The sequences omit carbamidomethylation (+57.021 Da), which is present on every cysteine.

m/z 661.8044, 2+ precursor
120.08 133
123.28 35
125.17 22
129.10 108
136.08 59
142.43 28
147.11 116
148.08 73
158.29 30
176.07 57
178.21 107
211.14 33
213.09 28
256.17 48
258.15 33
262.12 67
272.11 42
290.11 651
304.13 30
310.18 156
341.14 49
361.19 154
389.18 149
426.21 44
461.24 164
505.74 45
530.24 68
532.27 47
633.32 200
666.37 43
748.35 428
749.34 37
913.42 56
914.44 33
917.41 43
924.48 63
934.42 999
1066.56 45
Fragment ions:
120.08: imm F
129.10: y1-H2O
147.11: y1
148.08: a1
176.07: b1
258.15: y2-H2O
262.12: a2
272.11: b2-H2O
290.11: b2
361.19: a3
389.18: b3
461.24: y4
532.27: y5
633.32: y6
748.35: y7
934.42: y8
Proposed peptide: (fo)-FNVWDTAGQEK
P(correct): 90%
Modifications: formylation on the N-terminus
Calculated monoisotopic mass: 1321.5939 Da
Protein: GTP-binding nuclear protein (RAN, A0A0S2MU10)
Position in protein: 58-68
Organism: Spodoptera frugiperda
Order not fixed by the main ion series: G8-E10

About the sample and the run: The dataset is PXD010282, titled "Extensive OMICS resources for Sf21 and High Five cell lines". Species listed for the study: Spodoptera frugiperda and Trichoplusia ni. Sample conditions: strain: High Five; material: cells; extract: tryptic peptides, high pH reversed-phase prefractionated; method: MaxQuant Andromeda peak list, HCD FTMS. The protease here was trypsin. Charge deconvolution was applied to those fragments whose charge was readable.